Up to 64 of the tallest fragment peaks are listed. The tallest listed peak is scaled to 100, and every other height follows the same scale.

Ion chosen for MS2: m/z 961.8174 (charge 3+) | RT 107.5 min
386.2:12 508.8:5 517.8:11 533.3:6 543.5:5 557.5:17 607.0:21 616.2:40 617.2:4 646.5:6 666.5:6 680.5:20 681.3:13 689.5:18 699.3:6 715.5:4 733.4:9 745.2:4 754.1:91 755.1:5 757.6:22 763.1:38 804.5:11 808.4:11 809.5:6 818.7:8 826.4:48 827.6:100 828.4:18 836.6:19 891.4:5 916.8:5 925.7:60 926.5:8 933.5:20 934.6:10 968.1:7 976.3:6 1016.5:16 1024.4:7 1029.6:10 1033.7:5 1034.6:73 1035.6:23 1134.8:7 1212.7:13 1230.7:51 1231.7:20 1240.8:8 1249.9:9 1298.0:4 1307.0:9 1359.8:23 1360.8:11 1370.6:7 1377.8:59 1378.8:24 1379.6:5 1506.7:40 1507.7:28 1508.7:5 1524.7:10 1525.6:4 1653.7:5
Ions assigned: {"y(3)": 386.2, "b(7)++": 517.8, "b(2)": 533.3, "y(5)": 616.2, "y(5) iso1": 617.2, "b(3)": 646.5, "b(10)++": 689.5, "b(4)-H2O": 715.5, "b(4)": 733.4, "y(14)++": 754.1, "b(12)-H2O++": 757.6, "b(5)": 804.5, "y(7)-H2O": 808.4, "y(7)-H2O iso1": 809.5, "y(7)": 826.4, "y(15)++": 827.6, "y(17)++": 925.7, "b(6)": 933.5, "b(6) iso1": 934.6, "b(7)-H2O": 1016.5, "b(17)++": 1029.6, "b(7)": 1034.6, "b(7) iso1": 1035.6, "b(19)++": 1134.8, "b(9)-H2O": 1212.7, "b(9)": 1230.7, "b(9) iso1": 1231.7, "b(21)-H2O++": 1240.8, "b(21)++": 1249.9, "b(22)++": 1307.0, "b(10)-H2O": 1359.8, "b(10)-H2O iso1": 1360.8, "b(10)": 1377.8, "b(10) iso1": 1378.8, "y(14)": 1506.7, "y(14) iso1": 1507.7, "y(15)": 1653.7}
Interpretation: (+304.21)-LDLSAETPVFPGNGDEQ(-17.03)PLTENPR (confidence 0.25); else (+304.21)-LDLSAETPVFPGN(-17.03)GDEQPLTENPR (confidence 0.10); else something else (confidence 0.65)
The peaks do not settle the modification site.
Measured neutral mass: 2882.430 Da

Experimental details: Species of origin: Rattus norvegicus. Study of how the GLP-1 receptor agonist liraglutide changes the proteome and phosphoproteome of the rat neurointermediate lobe of the pituitary. Male and female rats received liraglutide or saline vehicle, either once (4 h) or daily for 14 days. Samples were TMT-labelled, pooled and fractionated. Proteolysis was carried out with trypsin. Measured on Orbitrap Fusion Lumos (CID). Fragments were measured at unit resolution, so match them within 0.5 m/z.